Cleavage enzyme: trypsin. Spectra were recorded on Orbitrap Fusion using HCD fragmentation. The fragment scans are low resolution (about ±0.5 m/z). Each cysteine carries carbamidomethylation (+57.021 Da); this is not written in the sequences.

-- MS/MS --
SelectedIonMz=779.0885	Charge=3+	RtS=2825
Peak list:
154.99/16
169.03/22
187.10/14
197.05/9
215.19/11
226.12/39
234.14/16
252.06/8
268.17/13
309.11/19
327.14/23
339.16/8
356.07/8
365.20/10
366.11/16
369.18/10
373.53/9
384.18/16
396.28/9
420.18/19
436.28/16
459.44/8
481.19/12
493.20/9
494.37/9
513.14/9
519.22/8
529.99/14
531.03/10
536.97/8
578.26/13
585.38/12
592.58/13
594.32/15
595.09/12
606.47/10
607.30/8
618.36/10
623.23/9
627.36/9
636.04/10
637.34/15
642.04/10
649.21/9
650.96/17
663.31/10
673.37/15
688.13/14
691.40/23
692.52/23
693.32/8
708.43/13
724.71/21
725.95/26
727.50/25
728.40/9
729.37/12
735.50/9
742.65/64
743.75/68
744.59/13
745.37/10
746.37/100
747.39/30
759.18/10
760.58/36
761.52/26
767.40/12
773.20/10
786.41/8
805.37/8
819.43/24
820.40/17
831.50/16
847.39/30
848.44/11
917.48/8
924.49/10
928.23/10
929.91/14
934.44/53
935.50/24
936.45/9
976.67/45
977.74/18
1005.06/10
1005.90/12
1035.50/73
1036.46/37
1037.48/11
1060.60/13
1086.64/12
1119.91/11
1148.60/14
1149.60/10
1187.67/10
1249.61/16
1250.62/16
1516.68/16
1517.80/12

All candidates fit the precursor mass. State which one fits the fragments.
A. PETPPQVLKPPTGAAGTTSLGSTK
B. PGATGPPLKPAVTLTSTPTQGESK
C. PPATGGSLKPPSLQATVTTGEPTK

(B)
Count the b and y ions that match: 6 for A, 30 for B and 6 for C.

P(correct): 99%
Ions assigned: b2 at 154.99, b3 at 226.12, y2 at 234.14, b4-H2O at 309.11, b4 at 327.14, a5 at 356.07, b5 at 384.18, y4 at 420.18, b6 at 481.19, b7 at 578.26, b13^2+ at 594.32, b14-H2O^2+ at 642.04, y6 at 649.21, b14^2+ at 650.96, b8-H2O at 673.37, b8 at 691.40, b15-H2O^2+ at 692.52, y7-NH3 at 729.37, y7 at 746.37, y7 isotope at 747.39, y15^2+ at 759.18, precursor-H2O^3+ at 773.20, b9 at 819.43, y8 at 847.39, y8 isotope at 848.44, y18^2+ at 928.23, y9 at 934.44, y9 isotope at 935.50, y19^2+ at 976.67, y20^2+ at 1005.06, y10 at 1035.50, y10 isotope at 1036.46, b12 at 1086.64, y23^2+ at 1119.91, y11 at 1148.60, y11 isotope at 1149.60, b13 at 1187.67, y12 at 1249.61, y12 isotope at 1250.62, y15 at 1516.68, y15 isotope at 1517.80